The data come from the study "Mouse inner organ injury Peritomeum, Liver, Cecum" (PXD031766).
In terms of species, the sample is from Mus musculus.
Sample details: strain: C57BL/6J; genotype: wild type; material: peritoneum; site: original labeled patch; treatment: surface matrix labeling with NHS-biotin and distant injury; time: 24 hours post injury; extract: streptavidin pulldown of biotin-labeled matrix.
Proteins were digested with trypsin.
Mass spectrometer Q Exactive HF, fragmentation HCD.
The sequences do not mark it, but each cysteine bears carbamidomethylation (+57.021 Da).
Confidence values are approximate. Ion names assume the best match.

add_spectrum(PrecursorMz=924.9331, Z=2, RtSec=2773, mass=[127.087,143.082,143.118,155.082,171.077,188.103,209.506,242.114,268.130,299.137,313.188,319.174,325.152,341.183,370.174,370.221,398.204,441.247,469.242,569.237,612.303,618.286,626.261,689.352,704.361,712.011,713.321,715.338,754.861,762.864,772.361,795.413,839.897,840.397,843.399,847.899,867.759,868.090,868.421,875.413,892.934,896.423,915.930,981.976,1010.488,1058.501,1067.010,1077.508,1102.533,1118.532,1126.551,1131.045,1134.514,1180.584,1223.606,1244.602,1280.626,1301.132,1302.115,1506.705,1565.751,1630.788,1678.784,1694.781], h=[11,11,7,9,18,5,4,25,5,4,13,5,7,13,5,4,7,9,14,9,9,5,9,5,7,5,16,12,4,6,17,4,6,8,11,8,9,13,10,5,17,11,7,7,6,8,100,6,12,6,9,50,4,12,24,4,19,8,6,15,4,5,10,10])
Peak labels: y3+ +SGR (319.174), y6+ +P(ox)GE (618.286), y7+ +P (715.338), y8+ +G (772.361), y9+ +A (843.399), y12+ +P(ox)GL (1126.551), y13+ +P (1223.606), y13++ (612.303), y14+ +G (1280.626), y16++ +PM(ox) (762.864), y18+ +P(ox)G (1694.781), y18++ (847.899), y19++ +P (896.423), b2+ +GP (155.082), b3+ +P(ox) (268.130), b4+ +G (325.152), b6+ +PM(ox) (569.237), b7+ +G (626.261), b12+ (1077.508), y16-H2O+ (1506.705), y18-CH4SO+ (1630.788), a2+ (127.087), parent-CH4SO++ (892.934), parent-H2O++ (915.930)
Peptide call: GPP(ox)GPM(ox)GPP(ox)GLAGPP(ox)GESGR (confidence 0.40); GPP(ox)GP(ox)MGPP(ox)GLAGPP(ox)GESGR (confidence 0.25); GP(ox)PGPM(ox)GPP(ox)GLAGPP(ox)GESGR (confidence 0.05)
The fragments leave the site open.
Precursor neutral mass: 1847.852 Da